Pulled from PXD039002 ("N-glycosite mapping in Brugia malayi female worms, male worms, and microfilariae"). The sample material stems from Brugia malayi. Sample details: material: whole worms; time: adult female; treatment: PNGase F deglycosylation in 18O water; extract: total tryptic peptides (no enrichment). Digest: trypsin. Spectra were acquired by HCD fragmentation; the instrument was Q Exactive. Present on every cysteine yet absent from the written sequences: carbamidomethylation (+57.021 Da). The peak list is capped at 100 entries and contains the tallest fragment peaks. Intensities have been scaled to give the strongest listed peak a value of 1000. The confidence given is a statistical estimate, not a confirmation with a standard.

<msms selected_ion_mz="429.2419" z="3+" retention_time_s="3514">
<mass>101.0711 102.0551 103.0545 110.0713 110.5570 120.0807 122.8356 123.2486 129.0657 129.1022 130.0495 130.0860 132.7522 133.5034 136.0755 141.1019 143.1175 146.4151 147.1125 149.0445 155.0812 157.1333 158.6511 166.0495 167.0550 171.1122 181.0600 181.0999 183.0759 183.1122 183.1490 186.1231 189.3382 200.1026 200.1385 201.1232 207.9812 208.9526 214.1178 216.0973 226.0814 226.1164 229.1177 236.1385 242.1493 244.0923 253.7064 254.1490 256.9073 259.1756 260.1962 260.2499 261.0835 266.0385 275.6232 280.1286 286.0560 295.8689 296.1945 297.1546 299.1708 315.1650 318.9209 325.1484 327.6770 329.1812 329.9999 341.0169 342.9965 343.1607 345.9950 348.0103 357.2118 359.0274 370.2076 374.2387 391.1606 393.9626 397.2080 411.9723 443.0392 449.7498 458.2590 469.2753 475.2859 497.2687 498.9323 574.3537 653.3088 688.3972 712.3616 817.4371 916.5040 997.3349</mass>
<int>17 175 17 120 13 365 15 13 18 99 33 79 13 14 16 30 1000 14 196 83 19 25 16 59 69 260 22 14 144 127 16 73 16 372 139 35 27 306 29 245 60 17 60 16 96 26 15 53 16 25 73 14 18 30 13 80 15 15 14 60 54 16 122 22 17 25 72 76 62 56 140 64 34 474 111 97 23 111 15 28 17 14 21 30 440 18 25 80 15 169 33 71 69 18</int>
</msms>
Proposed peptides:
1) GIAQVENVTNIK, 0.99
Precursor mass error: +0.1 ppm; Intensity explained: 44%; Bonds covered: 10 of 11; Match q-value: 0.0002; Measured neutral mass: 1284.704 Da; Residues the ladder does not order: G1-I2
Peak labels:
m/z 147.1125: y1
m/z 260.1962: y2
m/z 374.2387: y3
m/z 475.2859: y4
m/z 574.3537: y5
m/z 688.3972: y6
m/z 817.4371: y7
m/z 916.5040: y8
m/z 171.1122: b2
m/z 242.1493: b3
m/z 370.2076: b4
m/z 469.2753: b5
m/z 712.3616: b7
m/z 129.1022: y1-18
m/z 130.0860: y1-17
m/z 357.2118: y3-17
m/z 458.2590: y4-17
m/z 449.7498: y8-18^2
m/z 143.1175: a2
m/z 297.1546: int. NVT-18
m/z 299.1708: int. AQV
m/z 315.1650: int. NVT
m/z 325.1484: int. VEN-18
m/z 329.1812: int. TNI
m/z 343.1607: int. VEN
m/z 101.0711: imm Q
m/z 102.0551: imm E